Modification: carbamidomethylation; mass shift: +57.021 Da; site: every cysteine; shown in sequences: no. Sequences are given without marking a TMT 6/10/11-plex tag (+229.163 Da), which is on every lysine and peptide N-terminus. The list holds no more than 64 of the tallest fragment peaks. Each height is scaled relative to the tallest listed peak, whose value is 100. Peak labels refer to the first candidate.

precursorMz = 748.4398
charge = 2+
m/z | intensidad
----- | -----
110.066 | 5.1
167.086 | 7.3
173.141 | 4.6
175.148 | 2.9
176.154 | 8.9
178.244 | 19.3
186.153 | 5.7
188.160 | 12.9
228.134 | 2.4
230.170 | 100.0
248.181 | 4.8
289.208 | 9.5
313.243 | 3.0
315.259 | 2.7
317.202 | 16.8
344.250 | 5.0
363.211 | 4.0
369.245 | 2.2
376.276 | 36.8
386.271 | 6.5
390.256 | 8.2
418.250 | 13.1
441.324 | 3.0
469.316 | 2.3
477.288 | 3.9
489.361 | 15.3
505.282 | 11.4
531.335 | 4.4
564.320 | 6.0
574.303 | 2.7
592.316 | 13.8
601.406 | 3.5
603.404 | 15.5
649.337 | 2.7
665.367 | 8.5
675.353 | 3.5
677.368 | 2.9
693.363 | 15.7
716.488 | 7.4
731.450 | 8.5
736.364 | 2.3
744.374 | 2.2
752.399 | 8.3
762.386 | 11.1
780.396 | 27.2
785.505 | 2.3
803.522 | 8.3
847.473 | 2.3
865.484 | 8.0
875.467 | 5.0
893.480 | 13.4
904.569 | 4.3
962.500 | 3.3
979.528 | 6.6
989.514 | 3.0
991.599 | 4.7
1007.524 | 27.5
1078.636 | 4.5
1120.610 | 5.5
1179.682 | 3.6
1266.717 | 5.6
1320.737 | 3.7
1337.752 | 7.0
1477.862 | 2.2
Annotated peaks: 228.134 -> int LN, 230.170 -> whole tag, 289.208 -> a1, 317.202 -> b1, 376.276 -> y1, 390.256 -> a2, 418.250 -> b2, 477.288 -> a3, 489.361 -> y2, 505.282 -> b3, 564.320 -> a4, 574.303 -> b4-H2O, 592.316 -> b4, 603.404 -> y3, 665.367 -> a5, 675.353 -> b5-H2O, 693.363 -> b5, 716.488 -> y4, 752.399 -> a6, 762.386 -> b6-H2O, 780.396 -> b6, 785.505 -> y5-H2O, 803.522 -> y5, 865.484 -> a7, 875.467 -> b7-H2O, 893.480 -> b7, 904.569 -> y6, 979.528 -> a8, 989.514 -> b8-H2O, 991.599 -> y7, 1007.524 -> b8, 1078.636 -> y8, 1120.610 -> b9, 1179.682 -> y9
First choice: STSSTSLNLK
Posterior probability: 0.99
Elemental formula: C58[13C]8H116N14[15N]2O22
Monoisotopic mass: 1494.8659 Da
Backbone bonds with an ion: 9 of 9
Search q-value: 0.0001
Precursor neutral mass: 1494.865 Da
Stretches of unproven order: none

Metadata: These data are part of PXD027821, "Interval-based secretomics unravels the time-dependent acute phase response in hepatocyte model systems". The sample originates from Homo sapiens. Secretomes dried, processed by SP3, digested with trypsin/LysC, TMT-labelled, pooled, high-pH reversed-phase fractionated into 8 fractions; nanoLC C18 50 cm, DDA on Q Exactive Plus or Orbitrap Fusion Lumos. Experimental condition: material: secretome (cell culture supernatant). The protease here was trypsin.